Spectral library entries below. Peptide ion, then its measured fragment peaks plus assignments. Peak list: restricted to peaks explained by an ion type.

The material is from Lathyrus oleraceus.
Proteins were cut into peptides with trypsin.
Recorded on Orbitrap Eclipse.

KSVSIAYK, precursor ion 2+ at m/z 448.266
84.080: 100 = Imm-K-NH3
86.096: 9 = Imm-L/I
129.101: 56 = y1-H2O
130.085: 16 = y1-NH3
136.075: 21 = Imm-Y
147.112: 24 = y1
199.107: 3 = b2-NH3
256.129: 3 = int(SVS-H2O)
272.161: 4 = int(SIA)
274.139: 5 = int(SVS)
310.176: 20 = y2
371.228: 3 = int(VSIA)
381.212: 14 = y3
439.262: 3 = parent-H2O^2
439.752: 11 = parent-NH3^2
494.297: 4 = y4
515.320: 3 = b5
568.343: 4 = b6-H2O
569.328: 3 = b6-NH3
581.329: 12 = y5
586.357: 4 = b6
680.395: 11 = y6
749.419: 4 = b7
767.429: 30 = y7
ID confidence: 0.99

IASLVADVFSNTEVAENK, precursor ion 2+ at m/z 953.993
129.101: 9 = y1-H2O
157.133: 16 = a2
173.128: 21 = int(SL-CO)
185.128: 29 = b2
185.164: 12 = int(LV-CO)
201.123: 16 = int(SL)
213.159: 8 = int(LV)
254.150: 100 = b3-H2O
261.155: 37 = y2
272.160: 67 = b3
284.196: 8 = int(LVA)
286.139: 13 = int(VAD)
300.192: 23 = int(SLV)
357.250: 26 = a4
367.234: 55 = b4-H2O
371.229: 62 = int(ASLV)
372.186: 15 = y3-H2O
385.244: 30 = b4
390.198: 18 = y3
399.223: 12 = int(LVAD)
456.318: 16 = a5
461.236: 79 = y4
466.302: 15 = b5-H2O
484.313: 24 = b5
560.304: 34 = y5
652.367: 15 = b7-H2O
670.377: 20 = b7
689.346: 18 = y6
790.393: 23 = y7
904.437: 27 = y8
974.450: 7 = y9-NH3
991.467: 68 = y9
992.470: 69 = y9 M+1
1121.519: 12 = y10-NH3
1138.536: 87 = y10
1237.603: 30 = y11
1335.617: 9 = y12-NH3
1352.631: 45 = y12
1406.654: 16 = y13-NH3
1423.665: 72 = y13
1522.741: 19 = y14
ID confidence: 0.99

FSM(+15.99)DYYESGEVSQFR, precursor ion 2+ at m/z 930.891
120.080: 10 = Imm-F
136.074: 8 = Imm-Y
175.118: 9 = y1
207.112: 8 = a2
235.073: 4 = int(SM(+15.99))
235.106: 5 = b2
263.068: 13 = int(M(+15.99)D)
322.186: 6 = y2
332.091: 3 = int(SM(+15.99)D-H2O)
350.101: 16 = int(SM(+15.99)D)
364.130: 4 = b3-H2O
382.142: 4 = b3
426.133: 10 = int(M(+15.99)DY)
433.171: 2 = b4-CH4SO
450.245: 4 = y3
479.159: 5 = b4-H2O
497.169: 18 = b4
513.167: 6 = int(SM(+15.99)DY)
537.277: 23 = y4
596.230: 3 = b5-CH4SO
632.238: 14 = a5
636.345: 17 = y5
642.220: 5 = b5-H2O
660.233: 6 = b5
765.386: 6 = y6
805.281: 3 = b6-H2O
822.410: 32 = y7
891.431: 4 = y8-H2O
909.442: 76 = y8
1020.477: 10 = y9-H2O
1038.485: 79 = y9
1183.537: 6 = y10-H2O
1184.521: 2 = y10-NH3
1201.548: 100 = y10
1364.613: 31 = y11
1479.638: 26 = y12
ID confidence: 0.99

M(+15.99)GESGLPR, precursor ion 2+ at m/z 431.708
84.044: 13 = Imm-E-H2O
86.096: 27 = Imm-L/I
102.055: 10 = Imm-E
112.087: 3 = Imm-R-NH3
141.066: 12 = b2-CH4SO
158.092: 3 = y1-NH3
175.119: 18 = y1
177.069: 11 = a2
205.064: 24 = b2
255.145: 35 = y2-NH3
270.108: 14 = b3-CH4SO
272.172: 43 = y2
334.107: 14 = b3
357.140: 2 = b4-CH4SO
385.256: 10 = y3
399.709: 43 = parent-CH4SO^2
423.196: 7 = parent-NH3^2
442.278: 36 = y4
527.244: 4 = b6-CH4SO
529.309: 100 = y5
640.342: 7 = y6-H2O
658.352: 23 = y6
697.363: 4 = y7-H2O
715.373: 35 = y7
ID confidence: 0.99

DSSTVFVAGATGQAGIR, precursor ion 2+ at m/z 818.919
120.080: 2 = Imm-F
175.071: 3 = a2
175.118: 5 = y1
201.123: 1 = int(TV)
203.066: 5 = b2
219.149: 5 = int(VF-CO)
247.144: 4 = int(VF)
272.087: 3 = b3-H2O
345.224: 4 = y3
346.213: 1 = int(VFV)
348.191: 2 = int(TVF)
373.135: 22 = b4-H2O
391.146: 3 = b4
416.261: 4 = y4
462.219: 3 = a5
472.204: 19 = b5-H2O
490.216: 6 = b5
544.320: 2 = y5
601.342: 12 = y6
609.285: 1 = a6
619.272: 6 = b6-H2O
637.283: 6 = b6
702.389: 18 = y7
718.343: 3 = b7-H2O
736.347: 2 = b7
773.426: 13 = y8
789.375: 2 = b8-H2O
807.390: 1 = b8
813.418: 2 = y9-NH3
830.448: 77 = y9
883.478: 2 = y10-H2O
901.485: 100 = y10
1000.553: 44 = y11
1129.607: 2 = y12-H2O
1130.596: 2 = y12-NH3
1147.621: 83 = y12
1246.687: 8 = y13
ID confidence: 0.99